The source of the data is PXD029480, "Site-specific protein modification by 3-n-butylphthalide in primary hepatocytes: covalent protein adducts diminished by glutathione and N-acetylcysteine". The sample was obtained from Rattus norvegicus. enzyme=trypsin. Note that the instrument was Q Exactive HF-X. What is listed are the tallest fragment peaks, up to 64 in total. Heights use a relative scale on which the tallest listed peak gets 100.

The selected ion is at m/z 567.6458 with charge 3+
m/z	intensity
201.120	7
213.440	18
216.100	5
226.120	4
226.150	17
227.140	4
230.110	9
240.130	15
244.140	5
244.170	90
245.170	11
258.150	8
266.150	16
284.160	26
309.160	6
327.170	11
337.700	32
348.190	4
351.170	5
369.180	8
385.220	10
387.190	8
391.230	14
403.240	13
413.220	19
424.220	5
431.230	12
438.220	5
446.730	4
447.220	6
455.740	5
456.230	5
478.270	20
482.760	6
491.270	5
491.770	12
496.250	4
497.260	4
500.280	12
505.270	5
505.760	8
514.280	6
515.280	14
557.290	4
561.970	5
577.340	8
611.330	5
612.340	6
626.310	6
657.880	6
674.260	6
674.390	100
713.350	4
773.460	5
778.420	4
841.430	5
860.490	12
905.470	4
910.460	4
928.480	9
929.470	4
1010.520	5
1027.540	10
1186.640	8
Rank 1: KEEKPTQSVPVSFPK
ID confidence: very high, 99%
Next best: -
Modifications: none
Elemental formula: C77H125N19O24
Precursor mass error: +0.6 ppm
Protein: 2-Hydroxyacid oxidase 2 (Hao2, Q07523)
Residues: 188-202
Peptide ends: one end was not made by the enzyme
Order taken from the database: K1-E2, T6-Q7, P14-K15
Peak identities: 216.100 int QS, 227.140 y2-NH3, 240.130 b2-H2O, 244.170 y2, 258.150 b2, 266.150 int SVP-H2O, 284.160 int SVP, 309.160 int PTQ-H2O, 327.170 int PTQ, 337.700 y6 2+, 348.190 b6-H2O 2+, 369.180 b3-H2O, 387.190 b3, 391.230 y3, 431.230 int PVSF, 455.740 b8-H2O 2+, 456.230 b8-NH3 2+, 478.270 y4, 505.270 b9-H2O 2+, 505.760 b9-NH3 2+, 514.280 b9 2+, 515.280 b4, 561.970 precursor-NH3 3+, 577.340 y5, 612.340 b5, 657.880 y12 2+, 674.390 y6, 773.460 y7, 778.420 y14-NH3 2+, 841.430 b7, 860.490 y8, 910.460 b8-H2O, 928.480 b8, 1010.520 b9-NH3, 1027.540 b9, 1186.640 y11